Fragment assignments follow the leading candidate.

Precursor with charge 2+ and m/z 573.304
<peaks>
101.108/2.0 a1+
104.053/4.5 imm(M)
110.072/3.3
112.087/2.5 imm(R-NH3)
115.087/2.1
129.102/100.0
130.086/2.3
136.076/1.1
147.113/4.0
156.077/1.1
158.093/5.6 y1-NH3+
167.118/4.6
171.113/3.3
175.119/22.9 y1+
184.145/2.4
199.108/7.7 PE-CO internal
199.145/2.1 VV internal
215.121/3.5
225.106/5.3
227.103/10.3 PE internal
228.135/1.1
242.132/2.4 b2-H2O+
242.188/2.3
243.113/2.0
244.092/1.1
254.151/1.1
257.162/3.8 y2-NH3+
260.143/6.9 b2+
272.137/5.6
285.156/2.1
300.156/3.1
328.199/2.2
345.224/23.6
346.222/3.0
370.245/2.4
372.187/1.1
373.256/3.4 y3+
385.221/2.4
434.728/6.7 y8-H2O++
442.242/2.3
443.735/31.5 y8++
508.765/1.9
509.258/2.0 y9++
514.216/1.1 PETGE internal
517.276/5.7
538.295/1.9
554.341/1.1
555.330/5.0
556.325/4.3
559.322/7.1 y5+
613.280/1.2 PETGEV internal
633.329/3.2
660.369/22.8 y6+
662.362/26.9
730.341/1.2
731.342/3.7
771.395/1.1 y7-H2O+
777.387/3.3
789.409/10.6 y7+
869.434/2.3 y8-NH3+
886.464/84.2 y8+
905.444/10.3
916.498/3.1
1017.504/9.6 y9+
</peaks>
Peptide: KMPETGEVVR (0.99)
Calculated monoisotopic mass: 1144.5910 Da
Matched intensity: 49%
Bonds covered: 7 of 9
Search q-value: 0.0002
Measured neutral mass: 1144.593 Da
Order not fixed by the main ion series: G6-E7

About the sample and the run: Protein digestion was performed with trypsin. Acquisition was done on Q Exactive.